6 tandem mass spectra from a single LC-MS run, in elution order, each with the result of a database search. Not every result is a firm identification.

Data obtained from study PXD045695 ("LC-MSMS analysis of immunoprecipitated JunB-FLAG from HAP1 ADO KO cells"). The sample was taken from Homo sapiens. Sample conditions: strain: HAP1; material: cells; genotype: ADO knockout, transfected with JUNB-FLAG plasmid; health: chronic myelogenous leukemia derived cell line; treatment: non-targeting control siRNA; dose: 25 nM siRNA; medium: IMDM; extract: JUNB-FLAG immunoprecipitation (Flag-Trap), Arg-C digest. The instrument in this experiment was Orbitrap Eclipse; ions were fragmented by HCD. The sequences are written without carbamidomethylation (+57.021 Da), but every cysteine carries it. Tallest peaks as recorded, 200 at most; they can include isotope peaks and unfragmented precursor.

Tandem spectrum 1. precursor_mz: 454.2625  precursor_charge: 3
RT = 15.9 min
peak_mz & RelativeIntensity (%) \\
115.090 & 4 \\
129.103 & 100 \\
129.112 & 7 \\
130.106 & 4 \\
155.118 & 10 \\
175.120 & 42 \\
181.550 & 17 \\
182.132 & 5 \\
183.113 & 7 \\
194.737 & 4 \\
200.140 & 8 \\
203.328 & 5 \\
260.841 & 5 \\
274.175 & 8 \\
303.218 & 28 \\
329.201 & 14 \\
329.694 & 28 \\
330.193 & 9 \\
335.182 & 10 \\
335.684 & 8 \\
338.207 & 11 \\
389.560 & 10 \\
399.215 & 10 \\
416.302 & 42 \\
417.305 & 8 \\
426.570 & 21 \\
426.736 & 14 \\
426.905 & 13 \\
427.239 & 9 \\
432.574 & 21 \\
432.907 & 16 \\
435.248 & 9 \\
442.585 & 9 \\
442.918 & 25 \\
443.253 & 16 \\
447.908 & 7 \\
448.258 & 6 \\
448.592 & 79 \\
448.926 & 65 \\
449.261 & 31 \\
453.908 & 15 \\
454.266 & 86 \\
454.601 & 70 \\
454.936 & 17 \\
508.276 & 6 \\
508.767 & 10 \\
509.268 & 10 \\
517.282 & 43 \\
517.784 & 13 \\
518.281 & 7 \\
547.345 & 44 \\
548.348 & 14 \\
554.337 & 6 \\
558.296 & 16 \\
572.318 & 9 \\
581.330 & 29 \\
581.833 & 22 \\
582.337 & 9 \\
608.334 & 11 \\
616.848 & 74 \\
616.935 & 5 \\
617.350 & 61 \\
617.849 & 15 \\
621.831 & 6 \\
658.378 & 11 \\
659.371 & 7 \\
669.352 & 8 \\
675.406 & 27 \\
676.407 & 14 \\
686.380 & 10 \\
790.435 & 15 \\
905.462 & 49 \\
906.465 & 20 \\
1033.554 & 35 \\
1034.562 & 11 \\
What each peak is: 454.266 is parent³⁺; 448.592 is parent-NH3³⁺; 616.848 is y10²⁺; 454.601 is parent³⁺ M+1; 448.926 is parent-NH3³⁺ M+1; 617.350 is y10²⁺ M+1; 175.120 is y1; 449.261 is parent-NH3³⁺ M+2; 581.330 is y9²⁺; 581.833 is y9²⁺ M+1; 454.936 is parent³⁺ M+2; 617.849 is y10²⁺ M+2; 608.334 is y10-NH3²⁺; 582.337 is y9²⁺ M+2; 572.318 is y9-H2O²⁺; 200.140 is b2; 183.113 is b2-NH3; 129.112 is R immonium; 448.258 is parent-H2O³⁺; 182.132 is b2-H2O
Ranking: {"KAITEQKQKMR": "low, 40%", "something else": "low, 60%"}

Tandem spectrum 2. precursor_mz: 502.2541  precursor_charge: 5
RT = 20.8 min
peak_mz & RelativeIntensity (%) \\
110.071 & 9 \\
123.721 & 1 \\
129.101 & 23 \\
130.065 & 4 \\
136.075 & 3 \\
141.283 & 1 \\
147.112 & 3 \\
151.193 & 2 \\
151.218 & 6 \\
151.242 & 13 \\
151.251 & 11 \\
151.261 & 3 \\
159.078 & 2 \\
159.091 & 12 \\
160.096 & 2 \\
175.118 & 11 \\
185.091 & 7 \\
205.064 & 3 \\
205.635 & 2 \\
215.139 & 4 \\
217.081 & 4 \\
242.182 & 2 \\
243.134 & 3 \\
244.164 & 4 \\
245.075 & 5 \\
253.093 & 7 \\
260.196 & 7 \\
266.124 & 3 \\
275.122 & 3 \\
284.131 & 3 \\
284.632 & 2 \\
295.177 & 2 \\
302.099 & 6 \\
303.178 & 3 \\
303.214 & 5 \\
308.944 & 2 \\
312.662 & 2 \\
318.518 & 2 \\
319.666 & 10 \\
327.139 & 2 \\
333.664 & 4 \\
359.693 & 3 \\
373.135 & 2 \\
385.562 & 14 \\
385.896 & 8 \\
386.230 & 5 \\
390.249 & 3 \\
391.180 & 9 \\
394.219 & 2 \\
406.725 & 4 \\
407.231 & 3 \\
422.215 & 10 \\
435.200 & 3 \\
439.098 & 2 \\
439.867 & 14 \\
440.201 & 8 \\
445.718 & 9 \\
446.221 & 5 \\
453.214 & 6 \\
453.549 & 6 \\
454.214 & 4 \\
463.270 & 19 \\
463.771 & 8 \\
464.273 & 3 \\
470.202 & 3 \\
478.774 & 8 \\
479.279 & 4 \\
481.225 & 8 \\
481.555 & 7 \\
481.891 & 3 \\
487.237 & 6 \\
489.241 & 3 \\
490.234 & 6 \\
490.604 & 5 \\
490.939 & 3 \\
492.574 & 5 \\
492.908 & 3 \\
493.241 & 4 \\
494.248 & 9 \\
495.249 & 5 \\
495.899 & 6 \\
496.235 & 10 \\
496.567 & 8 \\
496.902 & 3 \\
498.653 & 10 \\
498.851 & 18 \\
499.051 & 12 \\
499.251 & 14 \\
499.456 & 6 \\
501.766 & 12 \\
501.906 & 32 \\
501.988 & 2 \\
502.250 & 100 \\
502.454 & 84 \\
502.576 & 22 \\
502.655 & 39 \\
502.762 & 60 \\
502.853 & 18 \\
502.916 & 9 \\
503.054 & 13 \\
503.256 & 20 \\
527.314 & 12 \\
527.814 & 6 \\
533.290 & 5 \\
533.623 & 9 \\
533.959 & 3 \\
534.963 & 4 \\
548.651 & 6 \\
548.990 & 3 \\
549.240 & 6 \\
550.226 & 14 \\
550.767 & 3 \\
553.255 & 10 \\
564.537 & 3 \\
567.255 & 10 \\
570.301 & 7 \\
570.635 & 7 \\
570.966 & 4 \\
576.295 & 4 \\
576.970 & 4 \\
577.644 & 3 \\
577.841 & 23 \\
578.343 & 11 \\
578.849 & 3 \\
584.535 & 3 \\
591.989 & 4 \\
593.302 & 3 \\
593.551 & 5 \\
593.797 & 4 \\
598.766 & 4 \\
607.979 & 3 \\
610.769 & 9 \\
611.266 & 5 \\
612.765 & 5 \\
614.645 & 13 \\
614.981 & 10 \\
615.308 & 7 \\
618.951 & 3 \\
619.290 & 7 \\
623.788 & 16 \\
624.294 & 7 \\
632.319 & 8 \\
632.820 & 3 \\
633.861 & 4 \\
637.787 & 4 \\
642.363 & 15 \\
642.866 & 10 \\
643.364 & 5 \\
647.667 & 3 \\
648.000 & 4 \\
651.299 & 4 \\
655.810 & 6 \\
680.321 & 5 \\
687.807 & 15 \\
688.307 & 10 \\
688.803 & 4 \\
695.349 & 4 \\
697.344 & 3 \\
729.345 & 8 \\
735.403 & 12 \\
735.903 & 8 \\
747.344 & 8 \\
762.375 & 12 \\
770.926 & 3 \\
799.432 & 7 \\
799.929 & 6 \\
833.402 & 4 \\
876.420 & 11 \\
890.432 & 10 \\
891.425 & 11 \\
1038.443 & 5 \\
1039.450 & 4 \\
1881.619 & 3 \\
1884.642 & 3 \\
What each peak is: none made
Ranking: none found

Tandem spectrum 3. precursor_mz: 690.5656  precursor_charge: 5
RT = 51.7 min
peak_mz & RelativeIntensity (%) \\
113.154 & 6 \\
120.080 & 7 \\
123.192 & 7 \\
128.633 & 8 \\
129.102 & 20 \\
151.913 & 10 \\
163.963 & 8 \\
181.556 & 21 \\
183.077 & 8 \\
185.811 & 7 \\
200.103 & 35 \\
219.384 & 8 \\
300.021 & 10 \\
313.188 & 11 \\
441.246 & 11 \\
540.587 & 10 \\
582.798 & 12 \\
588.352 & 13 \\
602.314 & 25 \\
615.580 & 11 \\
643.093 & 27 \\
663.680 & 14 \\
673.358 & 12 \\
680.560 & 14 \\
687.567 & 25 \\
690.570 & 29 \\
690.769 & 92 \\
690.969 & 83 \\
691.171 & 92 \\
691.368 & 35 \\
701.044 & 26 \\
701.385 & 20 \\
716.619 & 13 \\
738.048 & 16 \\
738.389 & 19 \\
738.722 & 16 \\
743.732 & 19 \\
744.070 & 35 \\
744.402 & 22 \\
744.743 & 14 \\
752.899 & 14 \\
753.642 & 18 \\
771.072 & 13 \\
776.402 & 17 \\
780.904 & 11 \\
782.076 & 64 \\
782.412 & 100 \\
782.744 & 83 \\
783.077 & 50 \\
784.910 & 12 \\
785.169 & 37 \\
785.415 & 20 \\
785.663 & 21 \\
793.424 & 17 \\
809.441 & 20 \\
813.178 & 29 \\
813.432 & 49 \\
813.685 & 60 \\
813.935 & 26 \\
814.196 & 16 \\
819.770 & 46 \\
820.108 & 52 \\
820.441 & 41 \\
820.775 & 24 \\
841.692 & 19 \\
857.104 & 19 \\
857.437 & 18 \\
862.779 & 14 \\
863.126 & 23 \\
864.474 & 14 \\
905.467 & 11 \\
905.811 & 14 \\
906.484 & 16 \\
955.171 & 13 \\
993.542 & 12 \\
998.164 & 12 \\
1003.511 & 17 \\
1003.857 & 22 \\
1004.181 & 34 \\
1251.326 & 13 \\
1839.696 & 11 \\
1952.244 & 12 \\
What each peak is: none made
Ranking: unknown

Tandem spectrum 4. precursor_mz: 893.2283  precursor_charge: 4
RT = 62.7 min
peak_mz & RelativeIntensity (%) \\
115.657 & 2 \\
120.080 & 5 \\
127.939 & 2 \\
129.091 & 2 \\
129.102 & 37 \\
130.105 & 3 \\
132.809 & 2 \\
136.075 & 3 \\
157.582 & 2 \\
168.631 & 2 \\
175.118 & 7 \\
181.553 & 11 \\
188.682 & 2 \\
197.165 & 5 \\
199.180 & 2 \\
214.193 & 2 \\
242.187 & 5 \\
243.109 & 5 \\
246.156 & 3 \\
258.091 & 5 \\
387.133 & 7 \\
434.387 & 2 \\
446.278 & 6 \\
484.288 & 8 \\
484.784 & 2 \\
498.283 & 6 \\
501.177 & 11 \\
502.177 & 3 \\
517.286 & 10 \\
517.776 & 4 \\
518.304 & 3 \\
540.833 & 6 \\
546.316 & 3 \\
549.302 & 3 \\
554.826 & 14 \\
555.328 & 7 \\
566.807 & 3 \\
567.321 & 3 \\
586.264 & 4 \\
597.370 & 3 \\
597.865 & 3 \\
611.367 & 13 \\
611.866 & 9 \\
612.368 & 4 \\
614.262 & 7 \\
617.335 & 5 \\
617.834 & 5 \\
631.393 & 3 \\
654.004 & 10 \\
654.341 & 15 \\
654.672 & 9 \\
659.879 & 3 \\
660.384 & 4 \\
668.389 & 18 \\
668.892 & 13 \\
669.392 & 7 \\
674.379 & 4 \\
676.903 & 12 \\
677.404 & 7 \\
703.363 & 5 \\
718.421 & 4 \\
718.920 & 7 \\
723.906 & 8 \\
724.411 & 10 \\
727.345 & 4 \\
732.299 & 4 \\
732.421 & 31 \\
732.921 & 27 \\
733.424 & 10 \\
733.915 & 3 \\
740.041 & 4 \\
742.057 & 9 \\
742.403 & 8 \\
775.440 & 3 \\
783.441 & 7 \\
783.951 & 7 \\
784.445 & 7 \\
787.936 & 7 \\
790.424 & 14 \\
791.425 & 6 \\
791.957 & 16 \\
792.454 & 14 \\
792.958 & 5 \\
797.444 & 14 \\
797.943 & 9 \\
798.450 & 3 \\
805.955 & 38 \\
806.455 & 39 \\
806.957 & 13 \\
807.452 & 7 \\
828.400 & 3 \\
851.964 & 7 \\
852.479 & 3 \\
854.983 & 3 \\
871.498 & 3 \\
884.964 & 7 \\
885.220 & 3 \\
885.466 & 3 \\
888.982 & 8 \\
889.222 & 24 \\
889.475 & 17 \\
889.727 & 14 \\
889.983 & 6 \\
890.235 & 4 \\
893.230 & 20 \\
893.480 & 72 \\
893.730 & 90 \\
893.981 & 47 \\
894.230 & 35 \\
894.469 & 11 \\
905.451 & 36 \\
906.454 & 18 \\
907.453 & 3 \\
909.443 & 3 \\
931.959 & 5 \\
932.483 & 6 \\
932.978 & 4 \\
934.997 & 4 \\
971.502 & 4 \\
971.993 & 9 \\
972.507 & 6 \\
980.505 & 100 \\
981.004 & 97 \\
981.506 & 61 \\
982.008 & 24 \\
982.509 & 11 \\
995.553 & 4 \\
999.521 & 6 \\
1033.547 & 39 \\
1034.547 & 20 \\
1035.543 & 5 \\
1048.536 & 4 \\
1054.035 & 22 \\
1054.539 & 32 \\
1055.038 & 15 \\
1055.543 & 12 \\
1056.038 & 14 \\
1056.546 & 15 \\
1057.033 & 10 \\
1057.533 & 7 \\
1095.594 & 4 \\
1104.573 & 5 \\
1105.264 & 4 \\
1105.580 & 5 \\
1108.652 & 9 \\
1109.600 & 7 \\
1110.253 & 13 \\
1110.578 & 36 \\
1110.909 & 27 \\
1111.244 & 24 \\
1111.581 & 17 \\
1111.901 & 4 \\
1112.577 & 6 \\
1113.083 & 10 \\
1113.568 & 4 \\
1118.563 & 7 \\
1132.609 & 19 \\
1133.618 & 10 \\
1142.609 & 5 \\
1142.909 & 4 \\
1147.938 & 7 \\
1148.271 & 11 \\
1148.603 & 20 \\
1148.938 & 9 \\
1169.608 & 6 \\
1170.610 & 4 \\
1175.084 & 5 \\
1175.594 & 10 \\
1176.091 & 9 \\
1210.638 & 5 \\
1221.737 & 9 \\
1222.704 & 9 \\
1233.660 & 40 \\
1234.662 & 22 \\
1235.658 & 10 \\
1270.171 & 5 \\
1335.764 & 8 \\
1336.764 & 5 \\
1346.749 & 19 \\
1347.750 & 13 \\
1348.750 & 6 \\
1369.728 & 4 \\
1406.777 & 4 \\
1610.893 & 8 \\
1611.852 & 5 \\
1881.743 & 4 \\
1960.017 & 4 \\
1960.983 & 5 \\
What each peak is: 980.505 is y17²⁺; 981.004 is y17²⁺ M+1; 893.730 is parent⁴⁺ M+2; 893.480 is parent⁴⁺ M+1; 981.506 is y17²⁺ M+2; 893.981 is parent⁴⁺ M+3; 1233.660 is y11; 1033.547 is y9; 806.455 is b14²⁺ M+1; 805.955 is b14²⁺; 905.451 is y8; 1110.578 is y29³⁺ M+1; 1054.539 is y18²⁺ M+1; 732.421 is b13²⁺; 732.921 is b13²⁺ M+1; 1110.909 is y29³⁺ M+2; 1111.244 is y29³⁺ M+3; 982.008 is y17²⁺ M+3; 1054.035 is y18²⁺; 1234.662 is y11 M+1; 893.230 is parent⁴⁺; 1148.603 is y30³⁺ M+2; 1034.547 is y9 M+1; 1346.749 is y12; 1132.609 is y10; 906.454 is y8 M+1; 668.389 is b12²⁺; 654.341 is y17³⁺ M+1; 1055.038 is y18²⁺ M+2; 790.424 is y7; 797.444 is b14-NH3²⁺; 554.826 is b10²⁺; 1110.253 is y29³⁺; 1347.750 is y12 M+1; 668.892 is b12²⁺ M+1; 611.367 is b11²⁺; 806.957 is b14²⁺ M+2; 1055.543 is y18²⁺ M+3; 1148.271 is y30³⁺ M+1; 501.177 is int(PCEN); 654.004 is y17³⁺; 1175.594 is y20²⁺ M+1; 724.411 is b6-H2O; 517.286 is y9²⁺; 733.424 is b13²⁺ M+2; 1235.658 is y11 M+2; 1133.618 is y10 M+1; 971.993 is y17-NH3²⁺; 654.672 is y17³⁺ M+2; 1221.737 is b11; 1108.652 is b10; 1176.091 is y20²⁺ M+2; 611.866 is b11²⁺ M+1; 797.943 is b14-NH3²⁺ M+1; 1148.938 is y30³⁺ M+3; 742.057 is b19³⁺; 1335.764 is b12; 888.982 is parent-NH3⁴⁺; 1610.893 is b14; 723.906 is b13-NH3²⁺; 555.328 is b10²⁺ M+1; 1147.938 is y30³⁺; 807.452 is b14²⁺ M+3; 614.262 is int(PCENL); 387.133 is int(PCE); 669.392 is b12²⁺ M+2; 851.964 is y15²⁺; 175.118 is y1; 791.425 is y7 M+1; 498.283 is b9²⁺; 446.278 is y4; 1348.750 is y12 M+2; 1336.764 is b12 M+1; 242.187 is b2; 1210.638 is b21-H2O²⁺; 120.080 is F immonium; 1175.084 is y20²⁺; 617.335 is y11²⁺; 243.109 is int(NQ); 617.834 is y11²⁺ M+1; 258.091 is int(PC); 1035.543 is y9 M+2; 971.502 is y17-H2O²⁺; 995.553 is b9; 660.384 is b12-NH3²⁺ M+1; 1960.017 is y17; 612.368 is b11²⁺ M+2; 727.345 is int(PCENLL); 659.879 is b12-NH3²⁺; 907.453 is y8 M+2; 798.450 is b14-NH3²⁺ M+2; 246.156 is y2; 566.807 is y10²⁺; 546.316 is b10-NH3²⁺; 502.177 is int(PCEN) M+1; 214.193 is a2
Ranking: {"KLSQERPGVLLNQFPCENLLTVKDCLASIAR": "very high, 99%"}
Elemental formula: C155H261N45O47S2
Monoisotopic mass: 3568.8858 Da
Mass error: -0.5 ppm
Backbone bonds with an ion: 18 of 30

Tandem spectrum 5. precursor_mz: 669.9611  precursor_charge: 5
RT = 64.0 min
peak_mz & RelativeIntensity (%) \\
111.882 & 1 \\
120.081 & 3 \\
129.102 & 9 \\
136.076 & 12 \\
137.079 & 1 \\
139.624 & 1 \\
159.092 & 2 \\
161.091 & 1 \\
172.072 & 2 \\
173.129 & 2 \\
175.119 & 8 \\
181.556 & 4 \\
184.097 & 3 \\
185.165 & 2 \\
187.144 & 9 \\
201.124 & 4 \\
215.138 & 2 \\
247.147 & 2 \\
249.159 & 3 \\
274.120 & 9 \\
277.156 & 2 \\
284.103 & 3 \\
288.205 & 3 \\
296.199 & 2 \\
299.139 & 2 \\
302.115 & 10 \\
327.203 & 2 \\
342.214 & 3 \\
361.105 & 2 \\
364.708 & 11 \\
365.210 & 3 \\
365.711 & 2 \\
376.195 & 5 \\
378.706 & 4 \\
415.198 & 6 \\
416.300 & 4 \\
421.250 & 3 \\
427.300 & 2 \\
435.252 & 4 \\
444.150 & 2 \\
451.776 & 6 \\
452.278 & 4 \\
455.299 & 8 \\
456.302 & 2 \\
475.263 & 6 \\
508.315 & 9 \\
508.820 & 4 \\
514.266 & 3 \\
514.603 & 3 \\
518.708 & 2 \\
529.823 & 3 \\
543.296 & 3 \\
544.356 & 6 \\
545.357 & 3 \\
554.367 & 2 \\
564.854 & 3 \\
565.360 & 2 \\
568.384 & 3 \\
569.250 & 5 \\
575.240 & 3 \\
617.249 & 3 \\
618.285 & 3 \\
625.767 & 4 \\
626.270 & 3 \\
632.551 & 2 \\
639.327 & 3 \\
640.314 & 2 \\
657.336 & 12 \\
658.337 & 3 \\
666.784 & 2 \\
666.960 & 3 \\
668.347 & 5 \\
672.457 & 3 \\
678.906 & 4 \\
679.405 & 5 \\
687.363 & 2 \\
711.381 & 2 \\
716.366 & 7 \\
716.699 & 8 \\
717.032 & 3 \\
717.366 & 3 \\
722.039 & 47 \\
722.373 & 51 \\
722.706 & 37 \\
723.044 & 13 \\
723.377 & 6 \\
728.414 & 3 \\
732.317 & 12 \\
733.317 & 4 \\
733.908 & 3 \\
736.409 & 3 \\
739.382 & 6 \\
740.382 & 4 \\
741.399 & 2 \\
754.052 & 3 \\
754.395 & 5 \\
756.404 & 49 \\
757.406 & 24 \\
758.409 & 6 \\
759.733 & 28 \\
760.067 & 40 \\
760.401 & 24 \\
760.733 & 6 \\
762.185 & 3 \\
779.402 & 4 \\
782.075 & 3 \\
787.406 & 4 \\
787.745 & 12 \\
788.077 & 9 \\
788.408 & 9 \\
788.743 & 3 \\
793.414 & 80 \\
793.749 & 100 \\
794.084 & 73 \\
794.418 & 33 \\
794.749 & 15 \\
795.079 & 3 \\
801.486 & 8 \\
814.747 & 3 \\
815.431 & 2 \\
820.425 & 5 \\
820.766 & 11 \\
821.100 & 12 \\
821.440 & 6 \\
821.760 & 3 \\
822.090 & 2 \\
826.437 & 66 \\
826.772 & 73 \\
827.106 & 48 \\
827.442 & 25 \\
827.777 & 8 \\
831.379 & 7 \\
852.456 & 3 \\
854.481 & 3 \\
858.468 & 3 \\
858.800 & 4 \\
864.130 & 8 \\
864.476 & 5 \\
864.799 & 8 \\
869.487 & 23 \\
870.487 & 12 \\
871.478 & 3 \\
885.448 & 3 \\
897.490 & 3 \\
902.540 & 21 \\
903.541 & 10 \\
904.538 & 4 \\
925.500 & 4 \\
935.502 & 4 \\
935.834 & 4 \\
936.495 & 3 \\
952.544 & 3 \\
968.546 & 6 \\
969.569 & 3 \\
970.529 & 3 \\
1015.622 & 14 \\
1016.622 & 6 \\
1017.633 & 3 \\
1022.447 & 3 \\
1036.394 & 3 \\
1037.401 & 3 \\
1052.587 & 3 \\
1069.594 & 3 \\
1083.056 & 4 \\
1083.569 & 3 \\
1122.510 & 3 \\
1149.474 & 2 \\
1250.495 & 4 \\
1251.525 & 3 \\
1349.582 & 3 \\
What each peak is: none made
Ranking: none found

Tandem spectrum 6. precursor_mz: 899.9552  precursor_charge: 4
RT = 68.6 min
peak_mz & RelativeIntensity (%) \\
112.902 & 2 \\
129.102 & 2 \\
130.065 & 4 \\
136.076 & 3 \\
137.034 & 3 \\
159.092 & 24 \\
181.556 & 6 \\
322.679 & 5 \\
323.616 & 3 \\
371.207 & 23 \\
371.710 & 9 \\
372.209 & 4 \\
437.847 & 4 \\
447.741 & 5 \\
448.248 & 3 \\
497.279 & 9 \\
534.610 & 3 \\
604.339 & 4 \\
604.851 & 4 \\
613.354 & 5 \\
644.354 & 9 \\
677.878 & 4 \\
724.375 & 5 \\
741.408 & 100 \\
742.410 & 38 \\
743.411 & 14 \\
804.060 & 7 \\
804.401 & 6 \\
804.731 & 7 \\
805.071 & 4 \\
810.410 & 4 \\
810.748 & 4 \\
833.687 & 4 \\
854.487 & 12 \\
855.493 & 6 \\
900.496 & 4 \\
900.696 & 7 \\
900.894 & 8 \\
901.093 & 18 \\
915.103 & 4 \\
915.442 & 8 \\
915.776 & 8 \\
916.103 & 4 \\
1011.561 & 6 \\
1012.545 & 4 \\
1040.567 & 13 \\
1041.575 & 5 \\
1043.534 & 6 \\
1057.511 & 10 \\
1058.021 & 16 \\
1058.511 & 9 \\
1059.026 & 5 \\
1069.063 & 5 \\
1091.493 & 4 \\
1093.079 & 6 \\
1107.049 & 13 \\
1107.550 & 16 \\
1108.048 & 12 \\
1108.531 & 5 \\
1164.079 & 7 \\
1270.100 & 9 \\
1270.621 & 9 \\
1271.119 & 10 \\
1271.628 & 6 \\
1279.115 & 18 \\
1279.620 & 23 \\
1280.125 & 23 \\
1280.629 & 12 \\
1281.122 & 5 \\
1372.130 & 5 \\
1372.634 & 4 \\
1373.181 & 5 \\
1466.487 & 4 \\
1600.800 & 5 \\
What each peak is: 741.408 is y6; 742.410 is y6 M+1; 159.092 is W immonium; 1279.620 is b24²⁺ M+1; 1280.125 is b24²⁺ M+2; 371.207 is y6²⁺; 1279.115 is b24²⁺; 1107.550 is b21²⁺ M+1; 1058.021 is b20²⁺ M+1; 743.411 is y6 M+2; 1040.567 is y8; 1107.049 is b21²⁺; 854.487 is y7; 1280.629 is b24²⁺ M+3; 1108.048 is b21²⁺ M+2; 1057.511 is b20²⁺; 1271.119 is b24-NH3²⁺ M+1; 644.354 is y5; 1270.621 is b24-NH3²⁺; 1270.100 is b24-H2O²⁺; 371.710 is y6²⁺ M+1; 497.279 is b11-H2O²⁺; 915.776 is b25³⁺ M+2; 915.442 is b25³⁺ M+1; 1164.079 is b22²⁺; 855.493 is y7 M+1; 1011.561 is b11; 1271.628 is b24-NH3²⁺ M+2; 1041.575 is y8 M+1; 447.741 is b10-H2O²⁺; 1372.130 is b25²⁺; 613.354 is b13²⁺; 724.375 is y6-NH3; 322.679 is y5²⁺; 915.103 is b25³⁺; 677.878 is b14-H2O²⁺; 916.103 is b25³⁺ M+3; 1372.634 is b25²⁺ M+1; 372.209 is y6²⁺ M+2; 604.339 is b13-H2O²⁺; 448.248 is b10-H2O²⁺ M+1
Ranking: {"VRGADVAAATVLTFLDSHCEVNTEWLPPMLQR": "high, 90%"}
Elemental formula: C158H250N44O48S2
Monoisotopic mass: 3595.7916 Da
Mass error: +0.0 ppm
Backbone bonds with an ion: 9 of 31